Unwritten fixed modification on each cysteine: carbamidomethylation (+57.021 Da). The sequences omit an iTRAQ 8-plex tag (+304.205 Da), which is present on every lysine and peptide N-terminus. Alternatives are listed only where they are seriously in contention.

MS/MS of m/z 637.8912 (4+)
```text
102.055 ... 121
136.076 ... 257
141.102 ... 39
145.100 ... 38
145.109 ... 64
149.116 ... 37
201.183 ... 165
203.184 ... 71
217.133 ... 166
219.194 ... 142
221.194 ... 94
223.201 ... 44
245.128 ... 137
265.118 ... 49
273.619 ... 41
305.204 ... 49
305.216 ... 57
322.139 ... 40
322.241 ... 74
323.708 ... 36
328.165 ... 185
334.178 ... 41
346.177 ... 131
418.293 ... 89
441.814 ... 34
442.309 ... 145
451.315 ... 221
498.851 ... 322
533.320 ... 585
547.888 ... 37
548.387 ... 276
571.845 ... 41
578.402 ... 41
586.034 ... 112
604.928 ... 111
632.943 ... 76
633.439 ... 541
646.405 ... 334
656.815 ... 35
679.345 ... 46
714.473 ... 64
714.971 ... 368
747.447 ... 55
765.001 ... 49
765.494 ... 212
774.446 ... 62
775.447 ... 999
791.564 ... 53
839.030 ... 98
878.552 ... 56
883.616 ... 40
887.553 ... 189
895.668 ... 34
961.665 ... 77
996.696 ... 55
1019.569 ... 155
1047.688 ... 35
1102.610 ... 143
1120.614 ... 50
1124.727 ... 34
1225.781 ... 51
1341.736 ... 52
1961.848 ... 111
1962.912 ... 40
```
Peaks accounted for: b4 = 775.447; b2 = 533.320; y6++ = 633.439; y7++ = 714.971; b3 = 646.405; y3++ = 498.851; y4++ = 548.387; imm Y = 136.076; y1 = 451.315; y8++ = 765.494; y10++ = 887.553; int PFT-H2O = 328.165; int PF-CO = 217.133; b6 = 1019.569; y2++ = 442.309; b7-H2O = 1102.610; int PF = 245.128; int PFT = 346.177; imm E = 102.055; y5++ = 604.928; y9++ = 839.030; b1 = 418.293; cleaved tag = 305.216; y10-H2O++ = 878.552; a4 = 747.447; y3 = 996.696; b7 = 1120.614; int TY = 265.118; int PFTYGL = 679.345; int YGL = 334.178; int TYG = 322.139; y2 = 883.616
Shortlist:
- LDIEPFTYGLVLKK - 99%
Formula: C100[13C]21H198N25[15N]3O30
Monoisotopic mass: 2547.5444 Da
Precursor mass error: -3.4 ppm
Bonds covered: 13 of 13
Neutral mass: 2547.536 Da
Order not shown by the fragments: none

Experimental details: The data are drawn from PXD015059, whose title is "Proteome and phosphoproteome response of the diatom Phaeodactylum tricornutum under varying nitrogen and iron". Species sampled: Phaeodactylum tricornutum. The sample: material: cells; fraction: fraction 4. Instrument = LTQ Orbitrap Velos.